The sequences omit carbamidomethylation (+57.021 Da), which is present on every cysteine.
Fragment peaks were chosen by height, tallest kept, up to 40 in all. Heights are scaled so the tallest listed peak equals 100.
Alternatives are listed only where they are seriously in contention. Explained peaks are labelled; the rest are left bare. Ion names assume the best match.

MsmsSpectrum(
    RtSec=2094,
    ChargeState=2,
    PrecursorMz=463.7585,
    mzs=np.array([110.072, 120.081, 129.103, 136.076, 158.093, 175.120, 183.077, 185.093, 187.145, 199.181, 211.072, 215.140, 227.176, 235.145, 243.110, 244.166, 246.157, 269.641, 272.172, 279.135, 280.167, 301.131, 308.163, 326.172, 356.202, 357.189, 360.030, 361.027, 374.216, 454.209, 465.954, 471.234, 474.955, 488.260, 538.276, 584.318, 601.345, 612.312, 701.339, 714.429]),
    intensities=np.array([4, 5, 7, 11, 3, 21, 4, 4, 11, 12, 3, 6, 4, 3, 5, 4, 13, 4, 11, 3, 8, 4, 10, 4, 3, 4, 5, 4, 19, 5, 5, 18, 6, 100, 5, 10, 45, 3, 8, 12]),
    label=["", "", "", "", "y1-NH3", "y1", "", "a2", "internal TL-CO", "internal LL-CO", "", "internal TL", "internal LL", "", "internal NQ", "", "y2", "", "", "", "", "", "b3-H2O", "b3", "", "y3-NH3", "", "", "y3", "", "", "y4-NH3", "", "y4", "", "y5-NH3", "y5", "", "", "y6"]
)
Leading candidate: (pyro)-QTLLNQAR
Estimated probability: 99%
Could also be: none in contention
Molecular formula: C39H67N13O13
Calculated mass: 925.4981 Da
Intensity explained: 72%
Bond coverage: 6 of 7
Species: Homo sapiens
Precursor neutral mass: 925.502 Da

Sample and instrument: The sample was sourced from Homo sapiens. Enzymatic digestion was performed using trypsin. Fragmentation mode: HCD.